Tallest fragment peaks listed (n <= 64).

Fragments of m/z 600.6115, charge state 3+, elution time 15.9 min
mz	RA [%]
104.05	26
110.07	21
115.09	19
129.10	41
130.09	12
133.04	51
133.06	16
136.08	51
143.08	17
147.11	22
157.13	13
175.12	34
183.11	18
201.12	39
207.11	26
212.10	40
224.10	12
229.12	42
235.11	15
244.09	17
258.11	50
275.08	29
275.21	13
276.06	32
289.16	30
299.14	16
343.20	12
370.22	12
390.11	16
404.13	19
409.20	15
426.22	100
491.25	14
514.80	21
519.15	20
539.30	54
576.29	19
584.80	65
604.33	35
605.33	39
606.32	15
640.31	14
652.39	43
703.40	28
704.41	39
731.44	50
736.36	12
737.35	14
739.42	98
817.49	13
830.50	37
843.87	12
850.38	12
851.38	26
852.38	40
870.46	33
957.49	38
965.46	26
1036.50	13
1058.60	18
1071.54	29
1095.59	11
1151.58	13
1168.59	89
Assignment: IDC(cam)NEPNSMSLIHNR
Posterior probability: 99%
Molecular formula: C72H118N24O26S2
Theoretical neutral mass: 1798.8091 Da
Mass error: +2.0 ppm
Protein: DNA replication licensing factor MCM4 (MCM4, P30665)
Protein positions: 374-388
Organism: Saccharomyces cerevisiae
Peaks accounted for: y3+ = 426.22, y6+ = 739.42, y10+ = 1168.59, y10++ = 584.80, y4+ = 539.30, imm. C(cam) = 133.04, y5+ = 652.39, b2+ = 229.12, int PN = 212.10, a2+ = 201.12, y8+ = 957.49, y1+ = 175.12, y7+ = 870.46, int DC(cam) = 276.06, y2+ = 289.16, y9+ = 1071.54, int C(cam)N = 275.08, imm. M = 104.05, imm. H = 110.07, int DC(cam)NE = 519.15, int C(cam)NE = 404.13, y10-NH3++ = 576.29, int NE = 244.09, int DC(cam)N = 390.11, int PNS = 299.14, y3-NH3+ = 409.20, y11-H2O++ = 640.31, y6++ = 370.22, y14++ = 843.87

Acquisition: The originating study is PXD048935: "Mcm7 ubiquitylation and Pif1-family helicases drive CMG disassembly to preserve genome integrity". Taxonomy: Saccharomyces cerevisiae. IgG bead immunoprecipitation from S-phase yeast extracts; SDS-PAGE on 4-12% Bis-Tris gels; each lane cut into 40 slices, trypsin digested (GeLC40); LC-MS/MS on Orbitrap Exploris 480; Scaffold analysis. The sample: strain: W303 background; material: cell extract immunoprecipitate; time: mid S-phase; extract: IgG immunoprecipitation, gel lane cut into 40 slices. The enzyme used for digestion was trypsin. The instrument used was Orbitrap Exploris 480.